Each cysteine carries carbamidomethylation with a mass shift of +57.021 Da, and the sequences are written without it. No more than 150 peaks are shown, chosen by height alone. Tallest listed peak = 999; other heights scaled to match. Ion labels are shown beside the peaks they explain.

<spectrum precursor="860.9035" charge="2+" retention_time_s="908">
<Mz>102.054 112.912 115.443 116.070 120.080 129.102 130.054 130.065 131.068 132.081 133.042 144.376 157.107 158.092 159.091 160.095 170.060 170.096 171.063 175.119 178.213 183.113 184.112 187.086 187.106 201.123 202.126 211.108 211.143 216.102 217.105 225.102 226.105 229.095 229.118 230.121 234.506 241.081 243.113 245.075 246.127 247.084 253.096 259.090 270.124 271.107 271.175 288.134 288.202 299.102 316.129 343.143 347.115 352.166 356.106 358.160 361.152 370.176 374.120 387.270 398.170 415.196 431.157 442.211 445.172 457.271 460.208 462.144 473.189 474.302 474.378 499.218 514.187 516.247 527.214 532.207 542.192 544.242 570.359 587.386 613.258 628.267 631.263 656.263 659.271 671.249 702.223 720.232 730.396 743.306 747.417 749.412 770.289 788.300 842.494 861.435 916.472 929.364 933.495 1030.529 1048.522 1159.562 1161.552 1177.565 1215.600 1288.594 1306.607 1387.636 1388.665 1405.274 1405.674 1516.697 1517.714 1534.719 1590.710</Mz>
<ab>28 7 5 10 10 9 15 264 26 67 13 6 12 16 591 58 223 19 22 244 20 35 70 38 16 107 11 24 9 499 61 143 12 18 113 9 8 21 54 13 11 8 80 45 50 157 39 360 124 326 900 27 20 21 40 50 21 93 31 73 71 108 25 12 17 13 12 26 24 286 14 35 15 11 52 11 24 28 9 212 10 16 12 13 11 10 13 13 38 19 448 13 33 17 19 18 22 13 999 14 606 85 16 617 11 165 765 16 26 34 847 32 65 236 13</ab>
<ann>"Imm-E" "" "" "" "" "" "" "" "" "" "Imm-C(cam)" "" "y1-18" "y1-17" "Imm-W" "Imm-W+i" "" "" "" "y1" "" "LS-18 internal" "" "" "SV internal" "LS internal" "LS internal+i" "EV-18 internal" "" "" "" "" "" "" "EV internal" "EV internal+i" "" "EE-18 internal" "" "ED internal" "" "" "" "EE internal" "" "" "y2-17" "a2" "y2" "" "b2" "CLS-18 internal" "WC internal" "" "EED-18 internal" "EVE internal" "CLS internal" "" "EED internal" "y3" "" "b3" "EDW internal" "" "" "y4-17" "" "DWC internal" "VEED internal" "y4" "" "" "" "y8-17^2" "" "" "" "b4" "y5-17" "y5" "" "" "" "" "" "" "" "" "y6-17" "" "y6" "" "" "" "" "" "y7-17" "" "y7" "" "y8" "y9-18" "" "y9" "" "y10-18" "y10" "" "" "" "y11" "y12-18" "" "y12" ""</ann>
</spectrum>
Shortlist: {"WEVEEDWCLSVLR": 0.99}
PTMs: only the fixed ones; Molecular formula: C77H113N19O24S; Error: -0.1 ppm; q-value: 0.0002; Observed mass: 1719.792 Da; Order not fixed by the main ion series: none

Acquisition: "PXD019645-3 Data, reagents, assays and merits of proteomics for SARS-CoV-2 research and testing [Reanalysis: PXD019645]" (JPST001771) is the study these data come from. Cleavage enzyme: trypsin. Data acquired on Orbitrap Fusion Lumos.